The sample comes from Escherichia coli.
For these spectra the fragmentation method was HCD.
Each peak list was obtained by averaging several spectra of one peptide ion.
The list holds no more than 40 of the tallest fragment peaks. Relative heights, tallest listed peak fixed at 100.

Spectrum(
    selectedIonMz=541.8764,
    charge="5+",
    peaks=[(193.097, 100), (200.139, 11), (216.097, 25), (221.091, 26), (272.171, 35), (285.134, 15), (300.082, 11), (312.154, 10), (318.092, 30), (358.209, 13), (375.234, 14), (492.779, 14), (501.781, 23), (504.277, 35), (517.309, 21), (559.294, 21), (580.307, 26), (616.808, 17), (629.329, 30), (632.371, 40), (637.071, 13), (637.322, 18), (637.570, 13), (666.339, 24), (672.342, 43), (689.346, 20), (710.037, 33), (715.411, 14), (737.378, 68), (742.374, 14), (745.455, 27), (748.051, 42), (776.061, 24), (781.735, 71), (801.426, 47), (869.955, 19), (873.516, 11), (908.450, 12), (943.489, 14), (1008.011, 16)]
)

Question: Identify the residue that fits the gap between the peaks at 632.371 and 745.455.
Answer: The gap comes to 113.084. The residue that fits is leucine or isoleucine (L/I), residue mass 113.084.

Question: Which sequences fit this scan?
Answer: AAGYTNIEFHKGALDDEQLKESIR
Posterior probability: 0.99

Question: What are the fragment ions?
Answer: 193.10 int. GY-28 | 216.10 int. TN | 221.09 int. GY | 285.13 int. FH | 358.21 y3-17 | 375.23 y3 | 492.78 y8-18^2 | 501.78 y8^2 | 504.28 y4 | 559.29 y9^2 | 580.31 y15^3 | 616.81 b11^2 | 629.33 y16^3 | 632.37 y5 | 672.34 y17^3 | 710.04 y18^3 | 737.38 b14^2 | 745.46 y6 | 748.05 y19^3 | 781.74 y20^3 | 801.43 y14^2 | 869.96 y15^2 | 873.52 y7 | 943.49 y16^2 | 1008.01 y17^2

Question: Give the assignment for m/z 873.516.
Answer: That peak, m/z 873.516, is y7: the last 7 residues (QLKESIR), charge 1+.

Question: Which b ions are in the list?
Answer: b11 and b14.